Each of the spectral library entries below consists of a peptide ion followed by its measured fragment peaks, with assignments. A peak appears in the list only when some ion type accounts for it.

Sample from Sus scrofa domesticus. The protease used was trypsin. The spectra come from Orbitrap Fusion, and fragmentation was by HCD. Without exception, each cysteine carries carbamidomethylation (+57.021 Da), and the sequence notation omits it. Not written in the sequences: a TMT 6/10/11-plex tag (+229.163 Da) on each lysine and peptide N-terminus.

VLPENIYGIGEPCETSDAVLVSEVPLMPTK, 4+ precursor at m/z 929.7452
136.075 : 225 immonium Y
183.148 : 117 internal LP-CO
187.071 : 45 internal GE
211.143 : 196 internal LP
217.081 : 32 internal SE
230.095 : 30 internal PC-CO
230.169 : 166 cleaved tag
258.090 : 64 internal PC
329.238 : 95 b(1)+
334.177 : 32 internal IYG
341.144 : 37 internal PEN
342.183 : 59 internal PLM
353.211 : 33 y(4)++
376.275 : 183 y(1)+
387.132 : 107 internal EPC
442.322 : 339 b(2)+
458.281 : 29 y(6)++
477.323 : 63 y(2)+
488.180 : 87 internal PCET
574.375 : 999 y(3)+
668.416 : 97 b(4)+
690.239 : 137 internal PCETSD
705.416 : 208 y(4)+
754.468 : 41 a(5)+
782.459 : 691 b(5)+
818.497 : 44 y(5)+
867.546 : 87 a(6)+
877.530 : 56 b(6)-H2O+
895.543 : 410 b(6)+
915.552 : 861 y(6)+
1014.619 : 57 y(7)+
1058.606 : 133 b(7)+
1115.626 : 264 b(8)+
1228.711 : 70 b(9)+
1230.701 : 66 y(9)+
1285.735 : 41 b(10)+
1414.777 : 74 b(11)+
Confidence: almost certain